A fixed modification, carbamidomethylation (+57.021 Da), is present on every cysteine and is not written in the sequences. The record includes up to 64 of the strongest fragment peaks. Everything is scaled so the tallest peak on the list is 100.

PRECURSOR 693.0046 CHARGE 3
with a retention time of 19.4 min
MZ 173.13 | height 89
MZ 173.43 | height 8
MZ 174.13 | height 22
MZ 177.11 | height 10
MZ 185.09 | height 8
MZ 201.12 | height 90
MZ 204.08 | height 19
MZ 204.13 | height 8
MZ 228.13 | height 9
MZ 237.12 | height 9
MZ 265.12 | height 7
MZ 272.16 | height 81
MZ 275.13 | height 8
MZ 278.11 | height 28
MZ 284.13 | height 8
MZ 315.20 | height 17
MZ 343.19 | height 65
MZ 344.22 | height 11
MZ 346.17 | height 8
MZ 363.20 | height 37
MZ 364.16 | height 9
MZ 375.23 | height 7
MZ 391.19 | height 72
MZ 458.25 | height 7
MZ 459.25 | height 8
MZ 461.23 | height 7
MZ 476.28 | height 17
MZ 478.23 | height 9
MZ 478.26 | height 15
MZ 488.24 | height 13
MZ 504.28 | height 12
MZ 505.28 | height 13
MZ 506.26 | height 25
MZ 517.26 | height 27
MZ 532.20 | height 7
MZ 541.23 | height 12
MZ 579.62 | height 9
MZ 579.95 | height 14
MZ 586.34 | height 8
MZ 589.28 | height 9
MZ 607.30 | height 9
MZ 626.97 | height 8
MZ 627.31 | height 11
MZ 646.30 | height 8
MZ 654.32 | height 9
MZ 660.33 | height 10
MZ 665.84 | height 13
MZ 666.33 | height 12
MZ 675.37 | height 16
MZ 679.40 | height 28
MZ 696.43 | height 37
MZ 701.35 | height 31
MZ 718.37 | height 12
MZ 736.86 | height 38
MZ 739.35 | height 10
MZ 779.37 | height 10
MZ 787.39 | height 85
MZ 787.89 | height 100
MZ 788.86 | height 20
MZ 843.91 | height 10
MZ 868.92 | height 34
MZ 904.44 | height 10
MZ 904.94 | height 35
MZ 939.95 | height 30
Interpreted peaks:
y3 375.23
y6 718.37
y9²⁺ 517.26
y14²⁺ 843.91
b3 278.11
b4 391.19
b5 504.28
b7 787.39
y5-H2O 586.34
y6-NH3 701.35
a4 363.20
a5 476.28
int TQL 343.19
int PWQE 541.23
Top candidate: GGYILPWQEPAM[Oxidation]NTQLSR (85%)
Modified residues: oxidation on M12
Error: -8.6 ppm
Matched intensity: 30%
Cleavages seen: 7 of 17
Observed mass: 2075.992 Da
Order taken from the database: G1-Y3, P6-W7, Q8-E9, P10-M12, N13-Q15, L16-R18

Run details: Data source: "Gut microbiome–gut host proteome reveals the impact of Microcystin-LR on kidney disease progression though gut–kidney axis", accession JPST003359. The digesting enzyme was trypsin.